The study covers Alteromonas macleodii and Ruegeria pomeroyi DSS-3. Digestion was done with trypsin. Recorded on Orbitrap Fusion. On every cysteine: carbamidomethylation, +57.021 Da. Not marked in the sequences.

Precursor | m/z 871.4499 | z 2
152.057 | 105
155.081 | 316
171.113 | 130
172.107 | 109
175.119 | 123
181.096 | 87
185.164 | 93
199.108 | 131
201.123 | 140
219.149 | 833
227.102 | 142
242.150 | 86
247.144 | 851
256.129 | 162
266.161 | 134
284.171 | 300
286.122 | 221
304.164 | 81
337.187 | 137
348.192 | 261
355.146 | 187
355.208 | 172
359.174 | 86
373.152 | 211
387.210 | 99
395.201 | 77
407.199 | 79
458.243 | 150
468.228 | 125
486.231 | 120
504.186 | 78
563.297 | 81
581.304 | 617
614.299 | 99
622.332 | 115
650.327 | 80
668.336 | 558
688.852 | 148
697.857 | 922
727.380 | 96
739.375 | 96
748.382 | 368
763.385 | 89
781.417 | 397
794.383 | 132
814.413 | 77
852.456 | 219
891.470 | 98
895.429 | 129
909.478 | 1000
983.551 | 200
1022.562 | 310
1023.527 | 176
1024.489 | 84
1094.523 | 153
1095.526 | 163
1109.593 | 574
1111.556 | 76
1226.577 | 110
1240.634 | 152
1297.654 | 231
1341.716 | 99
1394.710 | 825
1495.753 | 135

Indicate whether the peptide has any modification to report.
No modification to report.

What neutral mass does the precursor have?
Take the m/z, subtract 1.00728, multiply what remains by 2, and you get 1740.885 Da.

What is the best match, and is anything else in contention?
FVTPGMSLGALSPEAHK
How sure: 0.99

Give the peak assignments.
int. PG 155.08 | int. LG 171.11 | int. TP-H2O 181.10 | int. TP 199.11 | int. VT 201.12 | a(2)+ 219.15 | int. PE 227.10 | int. LGA 242.15 | b(2)+ 247.14 | int. TPG 256.13 | y(2)-H2O+ 266.16 | y(2)+ 284.17 | int. PGM 286.12 | b(3)+ 348.19 | y(3)+ 355.21 | int. PGMS 373.15 | y(5)-H2O+ 563.30 | y(5)+ 581.30 | y(6)-H2O+ 650.33 | y(6)+ 668.34 | y(14)-H2O++ 688.85 | y(14)++ 697.86 | y(15)-H2O++ 739.38 | y(15)++ 748.38 | y(7)+ 781.42 | y(8)+ 852.46 | y(9)-H2O+ 891.47 | y(9)+ 909.48 | y(10)+ 1022.56 | y(11)+ 1109.59 | y(12)+ 1240.63 | y(13)+ 1297.65 | y(14)+ 1394.71 | y(15)+ 1495.75

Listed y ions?
y2, y3, y5, y6, y7, y8, y9, y10, y11, y12, y13, y14 and y15.

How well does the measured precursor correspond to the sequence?
Theory gives m/z 871.4507; the error is then -0.9 ppm.